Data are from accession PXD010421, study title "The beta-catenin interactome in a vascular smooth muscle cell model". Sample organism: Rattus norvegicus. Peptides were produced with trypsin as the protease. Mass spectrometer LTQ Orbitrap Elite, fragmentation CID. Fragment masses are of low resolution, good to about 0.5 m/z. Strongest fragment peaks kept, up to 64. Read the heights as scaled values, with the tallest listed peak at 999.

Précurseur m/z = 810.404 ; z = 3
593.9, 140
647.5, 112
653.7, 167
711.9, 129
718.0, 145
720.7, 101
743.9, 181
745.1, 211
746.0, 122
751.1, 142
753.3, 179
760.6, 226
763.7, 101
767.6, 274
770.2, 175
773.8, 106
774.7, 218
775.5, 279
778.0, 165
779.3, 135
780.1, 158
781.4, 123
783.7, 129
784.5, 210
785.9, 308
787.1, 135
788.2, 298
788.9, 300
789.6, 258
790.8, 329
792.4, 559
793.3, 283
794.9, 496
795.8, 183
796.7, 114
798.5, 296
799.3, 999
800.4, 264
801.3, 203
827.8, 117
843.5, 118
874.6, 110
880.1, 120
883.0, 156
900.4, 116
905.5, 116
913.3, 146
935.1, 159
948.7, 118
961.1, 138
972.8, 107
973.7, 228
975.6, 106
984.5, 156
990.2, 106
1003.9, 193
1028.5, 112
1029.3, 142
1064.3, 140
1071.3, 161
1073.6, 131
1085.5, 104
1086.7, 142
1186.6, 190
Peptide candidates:
1. [Carbamidomethyl]-FLVLDEADGLLSQGYSDFINR: very weak
2. FLVLDEADGLLSQGYSD[Carbamidomethyl]FINR: very weak
Too few site-determining ions to place the modification firmly.
Neutral mass: 2428.190 Da
Peaks accounted for for the leading candidate: y10 at 1186.6 | y10^2 at 593.9 | b19^2 at 1071.3